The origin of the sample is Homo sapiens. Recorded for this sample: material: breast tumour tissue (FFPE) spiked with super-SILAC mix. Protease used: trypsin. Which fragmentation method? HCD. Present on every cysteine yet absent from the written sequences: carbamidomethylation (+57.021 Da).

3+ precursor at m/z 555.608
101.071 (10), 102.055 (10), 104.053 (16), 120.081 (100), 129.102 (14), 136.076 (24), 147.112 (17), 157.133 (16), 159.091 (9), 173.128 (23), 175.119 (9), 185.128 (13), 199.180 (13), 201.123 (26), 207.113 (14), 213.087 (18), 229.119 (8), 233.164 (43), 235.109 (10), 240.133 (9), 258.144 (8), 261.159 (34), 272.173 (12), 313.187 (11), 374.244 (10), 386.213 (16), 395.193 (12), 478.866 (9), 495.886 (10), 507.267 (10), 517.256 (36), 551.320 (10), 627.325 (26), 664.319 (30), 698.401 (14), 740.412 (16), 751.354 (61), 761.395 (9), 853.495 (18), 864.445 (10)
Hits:
- LSGMPDLSLSFMNPR (prob. 0.99)
Modified residues: none
Formula: C72H117N19O22S2
Calculated mass: 1663.8062 Da
Explained intensity: 53%
From protein: AP-3 complex subunit mu-1 (AP3M1, Q9Y2T2)
Neutral mass: 1663.802 Da
Fragment ions: 104.05: imm M, 120.08: imm F, 173.13: a2, 175.12: y1, 201.12: b2, 207.11: int SF-CO, 213.09: int PD, 229.12: int DL, 235.11: int SF, 240.13: b3-H2O, 258.14: b3, 272.17: y2, 386.21: y3, 517.26: y4, 664.32: y5, 751.35: y6, 864.45: y7